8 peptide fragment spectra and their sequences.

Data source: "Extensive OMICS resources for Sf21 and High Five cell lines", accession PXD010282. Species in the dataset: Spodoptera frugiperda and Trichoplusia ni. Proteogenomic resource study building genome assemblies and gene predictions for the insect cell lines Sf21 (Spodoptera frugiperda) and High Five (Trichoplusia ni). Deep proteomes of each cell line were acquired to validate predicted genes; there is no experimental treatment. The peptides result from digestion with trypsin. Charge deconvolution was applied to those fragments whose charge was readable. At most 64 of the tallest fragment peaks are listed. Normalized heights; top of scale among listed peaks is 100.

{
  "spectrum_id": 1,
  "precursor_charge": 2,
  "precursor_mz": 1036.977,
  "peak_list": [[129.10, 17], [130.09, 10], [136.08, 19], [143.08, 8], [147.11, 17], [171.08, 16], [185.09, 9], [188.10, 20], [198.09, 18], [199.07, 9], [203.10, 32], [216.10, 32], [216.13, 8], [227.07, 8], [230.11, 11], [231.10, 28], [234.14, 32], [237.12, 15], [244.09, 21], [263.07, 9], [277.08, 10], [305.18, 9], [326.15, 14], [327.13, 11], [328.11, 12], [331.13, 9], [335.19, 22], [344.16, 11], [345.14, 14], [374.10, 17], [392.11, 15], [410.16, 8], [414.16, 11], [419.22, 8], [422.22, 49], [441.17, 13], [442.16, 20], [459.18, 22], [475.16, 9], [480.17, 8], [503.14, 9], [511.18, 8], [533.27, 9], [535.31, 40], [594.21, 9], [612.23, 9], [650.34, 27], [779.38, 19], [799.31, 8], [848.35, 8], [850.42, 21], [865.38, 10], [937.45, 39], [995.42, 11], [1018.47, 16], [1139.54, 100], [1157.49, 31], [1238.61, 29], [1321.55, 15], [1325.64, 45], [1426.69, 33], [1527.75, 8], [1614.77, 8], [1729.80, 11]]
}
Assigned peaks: 147.11 (y1) | 234.14 (y2) | 335.19 (y3) | 422.22 (y4) | 535.31 (y5) | 650.34 (y6) | 779.38 (y7) | 850.42 (y8) | 937.45 (y9) | 1139.54 (y11) | 1238.61 (y12) | 1325.64 (y13) | 1426.69 (y14) | 1527.75 (y15) | 1614.77 (y16) | 1729.80 (y17) | 216.10 (b2) | 344.16 (b3) | 459.18 (b4) | 129.10 (y1-H2O) | 130.09 (y1-NH3) | 216.13 (y2-H2O) | 198.09 (b2-H2O) | 199.07 (b2-NH3) | 326.15 (b3-H2O) | 327.13 (b3-NH3) | 441.17 (b4-H2O) | 442.16 (b4-NH3) | 188.10 (a2) | 185.09 (internal TT-H2O) | 203.10 (internal TT) | 230.11 (internal TQ) | 244.09 (internal QD) | 331.13 (internal QDS) | 345.14 (internal TQD)
Sequence: NTQDSTTSVTTSAEDLSTSK
Confidence in the match: secure, 99%
Modified residues: none
Elemental formula: C81H137N23O40
Protein's organism: Spodoptera frugiperda
Order not fixed by the main ion series: N1-T2

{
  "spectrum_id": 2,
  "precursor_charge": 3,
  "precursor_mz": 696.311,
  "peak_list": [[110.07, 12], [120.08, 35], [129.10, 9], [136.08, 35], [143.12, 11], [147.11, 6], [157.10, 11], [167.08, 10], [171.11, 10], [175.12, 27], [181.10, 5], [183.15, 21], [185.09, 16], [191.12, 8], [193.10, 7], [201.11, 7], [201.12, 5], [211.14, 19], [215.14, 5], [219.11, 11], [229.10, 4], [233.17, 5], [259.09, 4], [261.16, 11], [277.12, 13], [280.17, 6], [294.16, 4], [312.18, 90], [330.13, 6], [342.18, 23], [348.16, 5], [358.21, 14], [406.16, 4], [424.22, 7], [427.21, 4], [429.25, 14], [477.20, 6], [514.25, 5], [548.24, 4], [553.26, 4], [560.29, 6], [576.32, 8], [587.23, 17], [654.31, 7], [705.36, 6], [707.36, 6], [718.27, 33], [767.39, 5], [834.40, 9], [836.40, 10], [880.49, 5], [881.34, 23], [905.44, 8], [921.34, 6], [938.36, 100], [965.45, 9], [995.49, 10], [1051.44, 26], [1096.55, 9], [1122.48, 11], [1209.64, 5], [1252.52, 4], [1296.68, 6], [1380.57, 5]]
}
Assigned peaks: 175.12 (y1) | 312.18 (y2) | 427.21 (y3) | 587.23 (y4) | 718.27 (y5) | 881.34 (y6) | 938.36 (y7) | 1051.44 (y8) | 1122.48 (y9) | 1380.57 (y11) | 229.10 (b2) | 342.18 (b3) | 560.29 (b5) | 707.36 (b6) | 836.40 (b7) | 965.45 (b8) | 921.34 (y7-NH3) | 201.11 (a2) | 143.12 (internal IG-CO) | 171.11 (internal IG) | 183.15 (internal PL-CO) | 191.12 (internal FA-CO) | 211.14 (internal PL) | 219.11 (internal FA) | 233.17 (internal LF-CO) | 259.09 (internal EE) | 261.16 (internal LF) | 277.12 (internal FE) | 330.13 (internal EEA) | 348.16 (internal AFE) | 358.21 (internal PLF) | 406.16 (internal FEE) | 429.25 (internal PLFA) | 477.20 (internal AFEE) | 576.32 (internal PLFAF) | 705.36 (internal PLFAFE) | 110.07 (immonium H) | 120.08 (immonium F) | 136.08 (immonium Y)
Sequence: MPLFAFEEAIGYMC[Carbamidomethyl]DHR
Confidence in the match: secure, 99%
Modified residues: carbamidomethylation on C14
Elemental formula: C93H135N23O26S3
Order not fixed by the main ion series: M1-P2, F4-A5

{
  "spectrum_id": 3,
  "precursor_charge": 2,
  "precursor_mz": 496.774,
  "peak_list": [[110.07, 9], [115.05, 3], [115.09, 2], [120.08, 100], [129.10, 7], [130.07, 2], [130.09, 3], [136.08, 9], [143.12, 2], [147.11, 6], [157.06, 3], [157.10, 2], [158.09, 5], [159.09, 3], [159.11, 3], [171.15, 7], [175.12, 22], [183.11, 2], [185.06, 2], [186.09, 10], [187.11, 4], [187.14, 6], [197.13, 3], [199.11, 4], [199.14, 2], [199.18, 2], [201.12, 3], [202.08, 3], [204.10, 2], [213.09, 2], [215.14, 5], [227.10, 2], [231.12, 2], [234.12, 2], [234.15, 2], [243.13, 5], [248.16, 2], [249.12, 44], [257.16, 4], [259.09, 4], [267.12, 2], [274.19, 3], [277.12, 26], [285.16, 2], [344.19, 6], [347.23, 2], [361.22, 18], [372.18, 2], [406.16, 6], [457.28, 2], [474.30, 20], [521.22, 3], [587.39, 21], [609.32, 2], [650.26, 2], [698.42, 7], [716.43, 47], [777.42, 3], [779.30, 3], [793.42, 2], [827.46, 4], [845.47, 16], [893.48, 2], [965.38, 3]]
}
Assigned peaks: 175.12 (y1) | 274.19 (y2) | 361.22 (y3) | 474.30 (y4) | 587.39 (y5) | 716.43 (y6) | 845.47 (y7) | 277.12 (b2) | 406.16 (b3) | 158.09 (y1-NH3) | 257.16 (y2-NH3) | 344.19 (y3-NH3) | 457.28 (y4-NH3) | 698.42 (y6-H2O) | 827.46 (y7-H2O) | 249.12 (a2) | 159.11 (internal SV-CO) | 183.11 (internal IS-H2O) | 187.11 (internal SV) | 201.12 (internal IS) | 215.14 (internal EL-CO) | 243.13 (internal EL) | 259.09 (internal EE) | 372.18 (internal EEL) | 120.08 (immonium F)
Sequence: FEELISVR
Confidence in the match: secure, 99%
Modified residues: none
Elemental formula: C45H73N11O14
Protein's organism: Spodoptera frugiperda
Order not fixed by the main ion series: none

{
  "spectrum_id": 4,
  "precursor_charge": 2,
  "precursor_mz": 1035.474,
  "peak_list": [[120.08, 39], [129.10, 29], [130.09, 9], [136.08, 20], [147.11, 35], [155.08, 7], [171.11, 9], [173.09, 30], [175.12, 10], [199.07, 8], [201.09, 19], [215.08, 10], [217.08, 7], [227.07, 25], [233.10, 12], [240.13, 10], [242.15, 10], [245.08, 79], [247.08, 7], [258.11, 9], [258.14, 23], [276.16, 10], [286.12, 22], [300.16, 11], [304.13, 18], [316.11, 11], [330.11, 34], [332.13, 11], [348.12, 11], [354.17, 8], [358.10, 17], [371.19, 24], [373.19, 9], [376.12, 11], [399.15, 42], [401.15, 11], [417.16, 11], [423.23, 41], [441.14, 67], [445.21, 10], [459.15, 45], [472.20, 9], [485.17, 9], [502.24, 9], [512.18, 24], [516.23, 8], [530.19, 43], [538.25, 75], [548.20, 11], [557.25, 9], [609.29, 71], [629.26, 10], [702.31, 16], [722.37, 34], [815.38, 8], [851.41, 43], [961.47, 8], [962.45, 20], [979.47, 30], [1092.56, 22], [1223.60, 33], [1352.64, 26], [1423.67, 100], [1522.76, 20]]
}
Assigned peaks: 147.11 (y1) | 276.16 (y2) | 423.23 (y3) | 538.25 (y4) | 609.29 (y5) | 722.37 (y6) | 851.41 (y7) | 979.47 (y8) | 1092.56 (y9) | 1223.60 (y10) | 1352.64 (y11) | 1423.67 (y12) | 1522.76 (y13) | 245.08 (b2) | 376.12 (b3) | 548.20 (b5) | 129.10 (y1-H2O) | 130.09 (y1-NH3) | 258.14 (y2-H2O) | 227.07 (b2-H2O) | 358.10 (b3-H2O) | 459.15 (b4-H2O) | 530.19 (b5-H2O) | 629.26 (b6-H2O) | 217.08 (a2) | 348.12 (a3) | 155.08 (internal TA-H2O) | 171.11 (internal AV) | 173.09 (internal TA) | 201.09 (internal AE) | 215.08 (internal MT-H2O) | 233.10 (internal MT) | 242.15 (internal IQ) | 247.08 (internal DM) | 258.11 (internal QE) | 286.12 (internal MTA-H2O) | 300.16 (internal VAE) | 304.13 (internal MTA) | 332.13 (internal AEM) | 371.19 (internal IQE) | 373.19 (internal MIQ) | 445.21 (internal AEMI) | 502.24 (internal EMIQ) | 120.08 (immonium F)
Sequence: EDMTAVAEMIQELADFEK
Confidence in the match: secure, 99%
Modified residues: none
Elemental formula: C88H140N20O33S2
Protein's organism: Spodoptera frugiperda
Order not fixed by the main ion series: E1-D2, T4-A5

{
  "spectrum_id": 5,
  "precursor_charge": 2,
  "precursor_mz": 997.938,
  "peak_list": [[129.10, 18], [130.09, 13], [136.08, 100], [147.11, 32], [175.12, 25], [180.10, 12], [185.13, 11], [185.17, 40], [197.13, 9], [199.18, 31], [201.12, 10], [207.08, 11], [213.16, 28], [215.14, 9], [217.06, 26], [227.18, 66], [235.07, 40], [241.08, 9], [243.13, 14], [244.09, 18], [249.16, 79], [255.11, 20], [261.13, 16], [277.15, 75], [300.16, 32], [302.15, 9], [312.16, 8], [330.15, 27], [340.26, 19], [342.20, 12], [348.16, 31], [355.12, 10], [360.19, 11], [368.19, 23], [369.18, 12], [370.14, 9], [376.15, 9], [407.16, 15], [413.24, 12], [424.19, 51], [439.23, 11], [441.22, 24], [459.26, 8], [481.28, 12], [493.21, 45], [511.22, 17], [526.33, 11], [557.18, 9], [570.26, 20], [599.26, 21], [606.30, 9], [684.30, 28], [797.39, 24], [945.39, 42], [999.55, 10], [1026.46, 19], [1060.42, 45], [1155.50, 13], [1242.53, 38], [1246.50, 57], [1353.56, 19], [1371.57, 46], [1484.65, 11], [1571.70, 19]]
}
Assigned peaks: 147.11 (y1) | 441.22 (y3) | 570.26 (y4) | 684.30 (y5) | 797.39 (y6) | 1026.46 (y8) | 1155.50 (y9) | 1242.53 (y10) | 1371.57 (y11) | 1484.65 (y12) | 1571.70 (y13) | 277.15 (b2) | 424.19 (b3) | 511.22 (b4) | 129.10 (y1-H2O) | 130.09 (y1-NH3) | 261.13 (y2-NH3) | 1353.56 (y11-H2O) | 360.19 (b3-CH4SO) | 493.21 (b4-H2O) | 606.30 (b5-H2O) | 249.16 (a2) | 201.12 (internal SI) | 207.08 (internal M[Oxidation]S-CO) | 215.14 (internal IE-CO) | 217.06 (internal M[Oxidation]S-H2O) | 235.07 (internal M[Oxidation]S) | 243.13 (internal IE) | 244.09 (internal EN) | 330.15 (internal IM[Oxidation]S-H2O) | 348.16 (internal IM[Oxidation]S) | 407.16 (internal NEY) | 136.08 (immonium Y)
Sequence: YIM[Oxidation]SIESENDLNEYMK
Confidence in the match: secure, 99%
Modified residues: oxidation on M3
Elemental formula: C85H131N19O32S2
Order not fixed by the main ion series: Y1-I2, N9-D10, Y14-M15

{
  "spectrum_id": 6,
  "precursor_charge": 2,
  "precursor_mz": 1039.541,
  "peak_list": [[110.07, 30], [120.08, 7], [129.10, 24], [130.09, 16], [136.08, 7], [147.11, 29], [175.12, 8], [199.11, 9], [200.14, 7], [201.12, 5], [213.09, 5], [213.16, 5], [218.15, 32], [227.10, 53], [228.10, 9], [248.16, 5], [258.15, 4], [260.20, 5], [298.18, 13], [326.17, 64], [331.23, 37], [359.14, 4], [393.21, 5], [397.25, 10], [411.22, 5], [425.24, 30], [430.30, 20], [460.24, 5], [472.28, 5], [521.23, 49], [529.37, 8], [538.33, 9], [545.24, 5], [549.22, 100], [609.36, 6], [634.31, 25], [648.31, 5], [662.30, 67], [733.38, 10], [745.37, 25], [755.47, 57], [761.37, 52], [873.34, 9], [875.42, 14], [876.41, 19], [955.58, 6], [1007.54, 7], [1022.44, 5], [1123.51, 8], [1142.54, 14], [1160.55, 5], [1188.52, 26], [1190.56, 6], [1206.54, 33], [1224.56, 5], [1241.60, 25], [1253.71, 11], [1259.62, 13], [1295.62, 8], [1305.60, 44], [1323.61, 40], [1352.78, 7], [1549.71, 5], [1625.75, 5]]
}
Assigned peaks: 147.11 (y1) | 218.15 (y2) | 331.23 (y3) | 430.30 (y4) | 529.37 (y5) | 755.47 (y7) | 955.58 (y9) | 549.22 (b5) | 662.30 (b6) | 761.37 (b7) | 875.42 (b8) | 1323.61 (b12) | 1549.71 (b14) | 129.10 (y1-H2O) | 130.09 (y1-NH3) | 200.14 (y2-H2O) | 201.12 (y2-NH3) | 1253.71 (y12-CH4SO) | 1352.78 (y13-CH4SO) | 1160.55 (b11-CH4SO) | 1206.54 (b11-H2O) | 1259.62 (b12-CH4SO) | 1305.60 (b12-H2O) | 521.23 (a5) | 634.31 (a6) | 733.38 (a7) | 1295.62 (a12) | 1007.54 (precursor-CH4SO 2+) | 199.11 (internal PE-CO) | 213.16 (internal LV) | 227.10 (internal PE) | 298.18 (internal TVP) | 326.17 (internal VPE) | 425.24 (internal VPEV) | 538.33 (internal PEVVL) | 609.36 (internal PEVVLA) | 110.07 (immonium H)
Sequence: [Gln->pyro-Glu]-QWGGHLVNM[Oxidation]TTVPEVVLAK
Confidence in the match: secure, 99%
Modified residues: cyclisation to pyroglutamate on the N-terminus and oxidation on M9
Elemental formula: C94H148N24O27S
Order not fixed by the main ion series: Q1-H5, M9-T10, T11-V12, P13-E14

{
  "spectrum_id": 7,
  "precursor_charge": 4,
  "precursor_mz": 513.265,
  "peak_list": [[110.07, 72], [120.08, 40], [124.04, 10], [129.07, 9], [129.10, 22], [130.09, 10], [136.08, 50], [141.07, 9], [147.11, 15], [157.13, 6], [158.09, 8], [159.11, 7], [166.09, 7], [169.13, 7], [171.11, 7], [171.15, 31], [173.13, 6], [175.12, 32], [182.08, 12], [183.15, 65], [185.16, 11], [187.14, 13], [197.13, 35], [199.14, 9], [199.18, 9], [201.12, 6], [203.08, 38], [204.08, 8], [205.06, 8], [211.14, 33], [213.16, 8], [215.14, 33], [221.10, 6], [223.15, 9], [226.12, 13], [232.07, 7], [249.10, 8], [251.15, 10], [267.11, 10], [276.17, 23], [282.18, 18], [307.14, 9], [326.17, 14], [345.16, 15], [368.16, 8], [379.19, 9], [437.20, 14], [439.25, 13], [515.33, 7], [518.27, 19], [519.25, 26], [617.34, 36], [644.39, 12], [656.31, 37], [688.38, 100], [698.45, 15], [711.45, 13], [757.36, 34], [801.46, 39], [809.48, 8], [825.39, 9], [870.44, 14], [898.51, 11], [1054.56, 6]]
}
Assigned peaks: 175.12 (y1) | 276.17 (y2) | 519.25 (y4) | 656.31 (y5) | 757.36 (y6) | 379.19 (y6 2+) | 870.44 (y7) | 1054.56 (y9) | 158.09 (y1-NH3) | 439.25 (b4-H2O) | 215.14 (a2) | 345.16 (internal LC[Carbamidomethyl]A) | 368.16 (internal TEH) | 110.07 (immonium H)
Sequence: ELLTEHLC[Carbamidomethyl]ALITHNETR
Confidence in the match: probable, 90%
Modified residues: carbamidomethylation on C8
Elemental formula: C87H144N26O29S
Order not fixed by the main ion series: E1-C8, A9-L10, N14-E15

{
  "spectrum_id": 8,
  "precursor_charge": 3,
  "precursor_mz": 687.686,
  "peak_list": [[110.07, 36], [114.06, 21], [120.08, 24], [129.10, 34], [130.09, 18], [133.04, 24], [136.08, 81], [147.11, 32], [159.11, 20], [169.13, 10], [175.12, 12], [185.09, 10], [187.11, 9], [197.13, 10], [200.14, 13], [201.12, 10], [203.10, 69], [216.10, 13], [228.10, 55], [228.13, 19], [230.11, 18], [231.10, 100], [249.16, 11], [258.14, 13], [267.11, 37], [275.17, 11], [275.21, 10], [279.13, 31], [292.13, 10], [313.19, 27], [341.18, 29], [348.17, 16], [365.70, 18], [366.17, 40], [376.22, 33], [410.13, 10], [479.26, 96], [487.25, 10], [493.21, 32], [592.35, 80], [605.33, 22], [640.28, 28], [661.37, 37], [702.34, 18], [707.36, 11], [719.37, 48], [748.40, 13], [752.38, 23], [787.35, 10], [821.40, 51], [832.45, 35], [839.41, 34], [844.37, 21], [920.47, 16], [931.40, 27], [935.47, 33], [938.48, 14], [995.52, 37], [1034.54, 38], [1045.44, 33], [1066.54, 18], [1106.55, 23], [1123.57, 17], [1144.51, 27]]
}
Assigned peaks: 147.11 (y1) | 275.17 (y2) | 376.22 (y3) | 605.33 (y5) | 719.37 (y6) | 832.45 (y7) | 995.52 (y8) | 1123.57 (y9) | 267.11 (b2) | 366.17 (b3) | 479.26 (b4) | 592.35 (b5) | 752.38 (b6) | 839.41 (b7) | 938.48 (b8) | 1066.54 (b9) | 129.10 (y1-H2O) | 130.09 (y1-NH3) | 258.14 (y2-NH3) | 487.25 (y4-NH3) | 702.34 (y6-NH3) | 1106.55 (y9-NH3) | 348.17 (b3-H2O) | 821.40 (b7-H2O) | 920.47 (b8-H2O) | 159.11 (internal SV-CO) | 187.11 (internal SV) | 200.14 (internal VQ-CO) | 216.10 (internal NT) | 228.13 (internal VQ) | 230.11 (internal TQ) | 292.13 (internal QY) | 110.07 (immonium H) | 133.04 (immonium C(cam)) | 136.08 (immonium Y)
Sequence: HEVILC[Carbamidomethyl]SVQYLNTQTQK
Confidence in the match: secure, 99%
Modified residues: carbamidomethylation on C6
Elemental formula: C89H145N25O29S
Order not fixed by the main ion series: H1-E2, T13-Q14